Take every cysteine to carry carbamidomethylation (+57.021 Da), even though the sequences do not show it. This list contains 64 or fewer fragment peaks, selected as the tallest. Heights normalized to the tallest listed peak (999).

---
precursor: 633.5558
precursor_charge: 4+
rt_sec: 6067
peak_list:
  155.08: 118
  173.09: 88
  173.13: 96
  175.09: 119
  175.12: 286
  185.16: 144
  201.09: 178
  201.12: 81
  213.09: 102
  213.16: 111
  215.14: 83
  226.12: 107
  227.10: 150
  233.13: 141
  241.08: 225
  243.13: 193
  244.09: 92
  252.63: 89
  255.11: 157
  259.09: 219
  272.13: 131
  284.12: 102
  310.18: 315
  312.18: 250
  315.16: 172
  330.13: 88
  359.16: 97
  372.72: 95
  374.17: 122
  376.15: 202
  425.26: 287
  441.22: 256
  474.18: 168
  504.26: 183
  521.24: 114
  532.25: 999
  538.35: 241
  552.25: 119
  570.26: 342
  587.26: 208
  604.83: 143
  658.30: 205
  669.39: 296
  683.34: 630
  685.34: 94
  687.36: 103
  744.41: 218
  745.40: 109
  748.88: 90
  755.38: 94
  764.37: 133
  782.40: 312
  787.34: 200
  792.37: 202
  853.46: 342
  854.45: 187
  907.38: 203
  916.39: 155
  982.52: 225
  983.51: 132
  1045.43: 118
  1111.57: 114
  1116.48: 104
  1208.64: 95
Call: DRPYPYDQGSSGPEEALMLLHR - firm, 99%
Mods: none
Molecular formula: C110H167N31O36S
Theoretical neutral mass: 2530.1911 Da
Cleavages seen: 11 of 21
Observed mass: 2530.194 Da
Residues whose order the peaks leave open: D1-R2, P3-Y4, D7-Q8, G9-G12, P13-L17
Assignments: 175.12 y1, 312.18 y2, 425.26 y3, 538.35 y4, 669.39 y5, 1208.64 y10, 604.83 y10++, 748.88 y14++, 272.13 b2, 532.25 b4, 315.16 b5++, 792.37 b6, 255.11 b2-NH3, 504.26 a4, 764.37 a6, 284.12 GPE internal, 330.13 EEA internal, 376.15 PYD internal, 521.24 PYPY internal
Probably co-isolated: DKDDIAEEEAVLEMYK, 3+, precursor 633.30. Ions: 310.18 y2, 359.16 b3, 441.22 y3, 474.18 b4, 570.26 y4, 587.26 b5, 658.30 b6, 683.34 y5, 787.34 b7, 916.39 b8, 1045.43 b9

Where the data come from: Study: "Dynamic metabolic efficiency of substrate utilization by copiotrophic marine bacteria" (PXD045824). The study's record names Alteromonas macleodii and Ruegeria pomeroyi DSS-3. The sample: strain: DSS-3; material: cells; medium: glucose + acetate. The proteins underwent trypsin digestion. Measured on Orbitrap Fusion.